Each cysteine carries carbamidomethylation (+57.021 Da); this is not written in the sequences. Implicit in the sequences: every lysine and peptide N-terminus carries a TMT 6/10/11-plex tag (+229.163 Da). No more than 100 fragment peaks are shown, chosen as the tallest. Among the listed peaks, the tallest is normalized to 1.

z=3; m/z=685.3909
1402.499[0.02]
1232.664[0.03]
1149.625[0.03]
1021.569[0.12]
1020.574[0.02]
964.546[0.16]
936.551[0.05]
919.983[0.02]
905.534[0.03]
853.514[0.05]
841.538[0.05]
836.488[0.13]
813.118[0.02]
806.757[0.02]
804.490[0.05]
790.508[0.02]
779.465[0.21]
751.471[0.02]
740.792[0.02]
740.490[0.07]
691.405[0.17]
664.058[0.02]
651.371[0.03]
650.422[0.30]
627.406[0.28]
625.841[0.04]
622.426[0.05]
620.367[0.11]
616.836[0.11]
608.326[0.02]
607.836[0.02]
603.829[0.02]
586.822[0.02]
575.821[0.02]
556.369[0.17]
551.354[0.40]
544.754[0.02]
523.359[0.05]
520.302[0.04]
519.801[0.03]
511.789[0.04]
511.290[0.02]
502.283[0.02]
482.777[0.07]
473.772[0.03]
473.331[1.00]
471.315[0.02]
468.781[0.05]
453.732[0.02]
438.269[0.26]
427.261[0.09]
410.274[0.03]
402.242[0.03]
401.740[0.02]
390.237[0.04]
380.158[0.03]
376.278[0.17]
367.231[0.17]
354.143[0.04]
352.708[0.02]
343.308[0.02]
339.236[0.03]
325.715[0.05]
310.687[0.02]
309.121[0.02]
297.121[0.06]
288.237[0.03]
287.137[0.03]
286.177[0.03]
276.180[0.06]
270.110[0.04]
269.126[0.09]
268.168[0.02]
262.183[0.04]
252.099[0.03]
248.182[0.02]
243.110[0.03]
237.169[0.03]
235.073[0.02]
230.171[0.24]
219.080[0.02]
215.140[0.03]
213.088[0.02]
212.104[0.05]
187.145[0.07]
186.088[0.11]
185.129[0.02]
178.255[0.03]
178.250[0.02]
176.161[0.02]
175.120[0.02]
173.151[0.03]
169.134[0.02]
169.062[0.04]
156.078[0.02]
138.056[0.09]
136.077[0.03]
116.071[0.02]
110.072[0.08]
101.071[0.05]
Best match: HALVEGQGQTIAM[Oxidation]PK
Probability: 99%
Alternatives: none in contention
Formula: C84[13C]8H154N22[15N]2O26S
Monoisotopic mass: 2053.1396 Da
Error: +5.5 ppm
Intensity explained: 79%
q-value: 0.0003
Measured neutral mass: 2053.151 Da
Stretches of unproven order: none
Ions assigned: 376.278 [y1], 473.331 [y2], 237.169 [y2^2], 620.367 [y3], 310.687 [y3^2], 691.405 [y4], 804.490 [y5], 905.534 [y6], 367.231 [b1], 438.269 [b2], 551.354 [b3], 276.180 [b3^2], 650.422 [b4], 325.715 [b4^2], 779.465 [b5], 390.237 [b5^2], 836.488 [b6], 964.546 [b7], 482.777 [b7^2], 1021.569 [b8], 511.290 [b8^2], 1149.625 [b9], 625.841 [b10^2], 556.369 [y3-64], 627.406 [y4-64], 740.490 [y5-64], 841.538 [y6-64], 473.772 [b7-18^2], 502.283 [b8-18^2], 1232.664 [b10-18], 616.836 [b10-18^2], 339.236 [a1], 410.274 [a2], 523.359 [a3], 622.426 [a4], 751.471 [a5], 936.551 [a7], 664.058 [p-64^3], 185.129 [internal-AL], 186.088 [internal-GQ], 187.145 [internal-TI-28], 215.140 [internal-TI], 219.080 [internal-AM[Oxidation]], 243.110 [internal-GQG], 268.168 [internal-TIA-18], 269.126 [internal-GQT-18], 286.177 [internal-TIA], 287.137 [internal-GQT], 101.071 [Q immonium], 110.072 [H immonium], 230.171 [tag ion]

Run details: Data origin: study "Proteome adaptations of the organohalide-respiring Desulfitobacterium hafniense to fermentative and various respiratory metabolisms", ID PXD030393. The material is from Desulfitobacterium hafniense DCB-2. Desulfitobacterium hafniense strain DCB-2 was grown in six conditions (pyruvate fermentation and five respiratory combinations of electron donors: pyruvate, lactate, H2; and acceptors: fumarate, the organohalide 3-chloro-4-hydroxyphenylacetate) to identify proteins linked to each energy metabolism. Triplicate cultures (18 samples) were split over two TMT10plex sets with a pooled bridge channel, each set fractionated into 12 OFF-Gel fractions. Conditions of this sample: strain: DCB-2; material: cells; extract: OFF-Gel peptide fraction; fraction: 09. Cleavage enzyme: trypsin. Spectra were acquired by HCD fragmentation; the instrument was Orbitrap Fusion Lumos.